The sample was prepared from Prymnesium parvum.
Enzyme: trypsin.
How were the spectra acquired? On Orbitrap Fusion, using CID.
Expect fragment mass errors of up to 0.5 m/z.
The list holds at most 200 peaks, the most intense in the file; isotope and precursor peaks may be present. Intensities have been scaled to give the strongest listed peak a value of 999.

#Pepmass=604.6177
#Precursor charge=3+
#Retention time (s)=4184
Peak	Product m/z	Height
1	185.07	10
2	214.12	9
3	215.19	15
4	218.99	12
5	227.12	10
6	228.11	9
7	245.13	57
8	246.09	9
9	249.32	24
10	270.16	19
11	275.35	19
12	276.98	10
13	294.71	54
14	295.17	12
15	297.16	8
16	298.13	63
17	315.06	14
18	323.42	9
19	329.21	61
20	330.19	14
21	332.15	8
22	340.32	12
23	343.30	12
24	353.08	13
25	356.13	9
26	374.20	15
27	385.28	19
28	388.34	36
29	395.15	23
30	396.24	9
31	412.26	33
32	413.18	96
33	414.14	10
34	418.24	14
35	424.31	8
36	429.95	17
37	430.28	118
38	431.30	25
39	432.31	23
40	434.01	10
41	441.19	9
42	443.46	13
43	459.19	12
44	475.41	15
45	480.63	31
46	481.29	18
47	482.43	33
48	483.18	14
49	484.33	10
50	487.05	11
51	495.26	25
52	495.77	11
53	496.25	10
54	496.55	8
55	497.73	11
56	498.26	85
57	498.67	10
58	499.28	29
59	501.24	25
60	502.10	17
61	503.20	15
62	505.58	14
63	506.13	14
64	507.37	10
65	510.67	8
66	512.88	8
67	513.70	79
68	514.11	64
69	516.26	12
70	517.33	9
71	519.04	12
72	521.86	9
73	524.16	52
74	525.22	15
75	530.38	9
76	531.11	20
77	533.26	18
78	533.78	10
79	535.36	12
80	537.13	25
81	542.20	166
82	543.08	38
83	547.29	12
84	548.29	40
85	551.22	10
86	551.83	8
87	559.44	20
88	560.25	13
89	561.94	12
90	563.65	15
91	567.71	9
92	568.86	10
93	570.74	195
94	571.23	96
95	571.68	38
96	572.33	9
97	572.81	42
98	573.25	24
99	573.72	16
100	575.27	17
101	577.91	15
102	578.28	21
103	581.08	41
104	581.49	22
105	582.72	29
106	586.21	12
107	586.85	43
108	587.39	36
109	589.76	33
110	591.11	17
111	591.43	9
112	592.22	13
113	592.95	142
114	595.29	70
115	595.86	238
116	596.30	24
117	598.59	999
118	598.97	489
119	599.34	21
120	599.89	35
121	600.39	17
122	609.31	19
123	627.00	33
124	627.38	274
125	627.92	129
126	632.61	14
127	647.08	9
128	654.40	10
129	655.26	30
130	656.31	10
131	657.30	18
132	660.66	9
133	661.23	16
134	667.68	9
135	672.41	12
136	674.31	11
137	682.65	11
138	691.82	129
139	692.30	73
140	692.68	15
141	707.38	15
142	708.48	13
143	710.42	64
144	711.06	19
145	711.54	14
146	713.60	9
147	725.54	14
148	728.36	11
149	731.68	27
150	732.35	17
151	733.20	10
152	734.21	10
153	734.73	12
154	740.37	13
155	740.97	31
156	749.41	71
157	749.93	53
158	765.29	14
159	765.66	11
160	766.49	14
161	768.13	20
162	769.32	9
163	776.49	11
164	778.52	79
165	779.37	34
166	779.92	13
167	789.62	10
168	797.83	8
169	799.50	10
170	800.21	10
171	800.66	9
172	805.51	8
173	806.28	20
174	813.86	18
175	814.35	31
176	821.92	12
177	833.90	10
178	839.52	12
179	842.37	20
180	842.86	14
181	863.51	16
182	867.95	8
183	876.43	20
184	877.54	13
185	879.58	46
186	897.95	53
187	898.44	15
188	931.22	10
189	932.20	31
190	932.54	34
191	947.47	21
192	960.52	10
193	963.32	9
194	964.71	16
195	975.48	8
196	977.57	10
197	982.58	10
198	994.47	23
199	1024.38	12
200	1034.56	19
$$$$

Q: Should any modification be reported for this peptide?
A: Yes. The peptide carries the following: carbamidomethylation on C9.

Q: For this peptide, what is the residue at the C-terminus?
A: Residue: lysine (K).

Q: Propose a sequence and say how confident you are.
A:
1. QGEDELNYC[Carbamidomethyl]DSLLKK (high)

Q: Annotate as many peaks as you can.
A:
m/z 388.34: y3
m/z 501.24: y4
m/z 570.74: y9(2+)
m/z 627.38: y10(2+)
m/z 691.82: y11(2+)
m/z 749.41: y12(2+)
m/z 842.37: y14(2+)
m/z 430.28: b4
m/z 298.13: b3-17
m/z 413.18: b4-17
m/z 542.20: b5-17
m/z 655.26: b6-17
m/z 598.59: precursor-18(3+)
m/z 414.14: b4-17+i
m/z 431.30: b4+i
m/z 543.08: b5-17+i
m/z 656.31: b6-17+i

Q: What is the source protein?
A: Uncharacterized protein (AB1Y20_016824, A0AB34ICF7), residues 489 to 503.

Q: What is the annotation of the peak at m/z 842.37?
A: m/z 842.37 corresponds to y14(2+), i.e. the last 14 residues (GEDELNYCDSLLKK), charge 2+.

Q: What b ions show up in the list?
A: b4.